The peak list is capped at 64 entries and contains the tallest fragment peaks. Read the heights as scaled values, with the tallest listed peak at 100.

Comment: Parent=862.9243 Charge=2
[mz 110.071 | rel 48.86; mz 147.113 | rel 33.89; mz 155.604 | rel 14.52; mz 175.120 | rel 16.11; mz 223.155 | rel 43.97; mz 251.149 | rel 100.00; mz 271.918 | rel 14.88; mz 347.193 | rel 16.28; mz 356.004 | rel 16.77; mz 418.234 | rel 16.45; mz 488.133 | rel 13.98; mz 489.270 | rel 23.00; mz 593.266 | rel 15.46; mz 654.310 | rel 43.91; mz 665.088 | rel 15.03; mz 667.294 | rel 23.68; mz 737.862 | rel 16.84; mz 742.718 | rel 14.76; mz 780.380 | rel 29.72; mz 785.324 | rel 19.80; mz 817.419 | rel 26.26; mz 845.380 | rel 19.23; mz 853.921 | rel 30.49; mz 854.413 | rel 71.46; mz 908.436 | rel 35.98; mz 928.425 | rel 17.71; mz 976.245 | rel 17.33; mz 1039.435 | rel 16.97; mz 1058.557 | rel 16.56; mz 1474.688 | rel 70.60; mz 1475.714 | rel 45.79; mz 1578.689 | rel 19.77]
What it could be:
* HLC[Carbamidomethyl]QQLQAEQAAAEK: firm, 99%
Mods: carbamidomethylation on C3 | Formula: C71H117N23O25S | Theoretical neutral mass: 1723.8312 Da | Backbone bonds with an ion: 8 of 14 | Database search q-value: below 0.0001 | Protein's organism: Homo sapiens | Order taken from the database: H1-L2, C3-Q5, A8-Q10, A13-E14
Fragment ions:
  110.071 imm. H
  147.113 y1
  223.155 a2
  251.149 b2
  347.193 y3
  418.234 y4
  489.270 y5
  654.310 b11^2
  667.294 b5
  737.862 y13^2
  780.380 b6
  817.419 y8
  853.921 p-18^2
  854.413 p-17^2
  908.436 b7
  928.425 y9-17
  1058.557 y10
  1474.688 y13

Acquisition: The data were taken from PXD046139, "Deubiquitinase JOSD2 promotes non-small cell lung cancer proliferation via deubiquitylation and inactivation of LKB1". The analysed material came from Homo sapiens. Conditions of this sample: material: cell lysate affinity pull-down. Proteolysis was carried out with trypsin. The spectra come from Q Exactive Plus, and fragmentation was by HCD.